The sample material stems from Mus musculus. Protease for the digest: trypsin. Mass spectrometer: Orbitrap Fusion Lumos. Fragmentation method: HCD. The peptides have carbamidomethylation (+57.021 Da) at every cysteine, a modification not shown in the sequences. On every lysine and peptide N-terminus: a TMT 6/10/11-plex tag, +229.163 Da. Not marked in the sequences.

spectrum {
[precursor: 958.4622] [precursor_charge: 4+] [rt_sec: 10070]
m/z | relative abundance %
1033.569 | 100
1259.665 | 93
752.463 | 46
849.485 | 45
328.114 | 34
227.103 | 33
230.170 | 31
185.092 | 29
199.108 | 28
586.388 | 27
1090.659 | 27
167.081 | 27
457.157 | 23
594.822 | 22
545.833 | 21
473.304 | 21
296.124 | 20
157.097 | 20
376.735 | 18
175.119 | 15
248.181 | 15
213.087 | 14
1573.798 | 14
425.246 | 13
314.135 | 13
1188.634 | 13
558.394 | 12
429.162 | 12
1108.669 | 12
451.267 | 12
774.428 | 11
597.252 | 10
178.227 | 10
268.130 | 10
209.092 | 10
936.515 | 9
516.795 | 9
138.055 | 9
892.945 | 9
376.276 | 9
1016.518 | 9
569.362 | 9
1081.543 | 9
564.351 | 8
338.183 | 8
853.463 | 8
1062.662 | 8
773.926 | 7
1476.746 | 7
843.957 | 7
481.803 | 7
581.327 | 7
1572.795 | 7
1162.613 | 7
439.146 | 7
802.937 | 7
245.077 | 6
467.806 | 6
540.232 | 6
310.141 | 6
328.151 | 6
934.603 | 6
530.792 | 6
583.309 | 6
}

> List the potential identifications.
SRIPS(+79.97)PLQPETEGTPDDEPSEPEPSPSTLIYR
Estimated confidence: 99%

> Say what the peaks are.
1033.569: y9, 1259.665: y11, 752.463: b5-H3PO4, 849.485: y7, 328.114: int PDD, 227.103: int PE, 230.170: cleaved tag, 185.092: int PS, 199.108: int TP, 586.388: b3, 1090.659: b8-H3PO4, 167.081: int PS-H2O, 457.157: int PDDE, 594.822: b8^2, 545.833: b8-H3PO4^2, 473.304: b2, 296.124: int TPD-H2O, 157.097: int PS-CO, 376.735: b5-H3PO4^2, 175.119: y1, 213.087: int PD, 425.246: y7^2, 314.135: int TPD, 1188.634: b8, 558.394: a3, 429.162: int TPDD, 451.267: y3, 774.428: b12-H3PO4^2 13C, 209.092: int PE-H2O, 936.515: y8, 892.945: b14-H2O^2, 1016.518: b17-H3PO4^2, 569.362: b3-NH3, 564.351: y4, 338.183: y2, 773.926: b12-H3PO4^2, 481.803: b7-H3PO4^2, 1572.795: y14, 1162.613: y10, 245.077: int DE, 540.232: int PSEPE, 310.141: int PET-H2O, 328.151: int PET, 530.792: b7^2, 583.309: int PSPSTL